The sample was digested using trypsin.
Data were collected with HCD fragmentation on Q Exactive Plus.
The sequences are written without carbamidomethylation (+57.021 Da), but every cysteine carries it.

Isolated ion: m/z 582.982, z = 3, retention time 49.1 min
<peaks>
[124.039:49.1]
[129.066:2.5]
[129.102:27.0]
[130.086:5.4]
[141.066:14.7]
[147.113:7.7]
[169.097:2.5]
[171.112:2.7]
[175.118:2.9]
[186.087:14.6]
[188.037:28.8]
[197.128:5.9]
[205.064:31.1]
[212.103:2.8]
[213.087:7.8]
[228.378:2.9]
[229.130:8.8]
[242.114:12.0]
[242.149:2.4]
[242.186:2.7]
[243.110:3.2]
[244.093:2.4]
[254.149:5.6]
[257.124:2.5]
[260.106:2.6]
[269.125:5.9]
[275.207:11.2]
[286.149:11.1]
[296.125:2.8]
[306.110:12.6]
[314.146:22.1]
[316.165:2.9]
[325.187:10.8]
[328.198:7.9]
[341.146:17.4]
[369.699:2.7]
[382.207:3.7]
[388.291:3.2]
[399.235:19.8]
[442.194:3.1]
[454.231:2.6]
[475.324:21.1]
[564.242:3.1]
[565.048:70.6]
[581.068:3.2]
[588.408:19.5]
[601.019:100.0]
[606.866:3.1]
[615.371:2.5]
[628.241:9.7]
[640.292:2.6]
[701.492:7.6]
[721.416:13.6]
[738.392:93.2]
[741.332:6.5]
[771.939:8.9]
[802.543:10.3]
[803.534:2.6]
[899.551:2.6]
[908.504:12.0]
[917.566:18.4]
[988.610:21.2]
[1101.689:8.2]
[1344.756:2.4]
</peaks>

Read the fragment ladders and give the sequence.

Precursor neutral mass is 1745.924 Da (m/z 582.982, charge state 3+).

y ladder from the C-terminus, baseline water + proton = 19.018:
y1 147.113: +128.095 = K
y2 275.207: +128.094 = K
y3 388.291: +113.084 = L/I
y4 475.324: +87.033 = S
y5 588.408: +113.084 = L/I
y6 701.492: +113.084 = L/I
y7 802.543: +101.051 = T
y8 917.566: +115.023 = D
y9 988.610: +71.044 = A
y10 1101.689: +113.079 = L/I
From: last y ion; to: whole peptide (MH+); difference: 645.24 = residues left unassigned

Here is the b series, read from the N-terminus and starting from a proton (1.007):
b2 205.064: +204.057 = possibly G + M(+15.99)
b3 306.110: +101.046 = T

b 306.110 plus y 1101.689 differs from the neutral mass plus two protons by 340.14 = residues left unassigned

Partial sequence: [204.057 Da]T[340.14 Da]LADTLLSLKK. L = Leu or Ile.

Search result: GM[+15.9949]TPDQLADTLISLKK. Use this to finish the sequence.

204.057 Da is GM[+15.9949], whose residues add up to 204.057.
340.14 Da is PDQ, whose residues add up to 340.138.
The whole peptide comes to 1745.923 Da, against 1745.924 measured.

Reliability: secure
Peak labels: {"129.102": "y1-H2O", "130.086": "y1-NH3", "141.066": "b2-CH4SO", "147.113": "y1", "205.064": "b2", "242.114": "b3-CH4SO", "275.207": "y2", "306.110": "b3", "341.146": "int(PDQ)", "388.291": "y3", "442.194": "int(TPDQ)", "454.231": "int(PDQL)", "475.324": "y4", "588.408": "y5", "606.866": "y11-NH3^2", "615.371": "y11^2", "628.241": "b6-H2O", "640.292": "int(PDQLAD)", "701.492": "y6", "721.416": "y13^2", "741.332": "b7-H2O", "771.939": "y14^2", "802.543": "y7", "899.551": "y8-H2O", "917.566": "y8", "988.610": "y9", "1101.689": "y10"}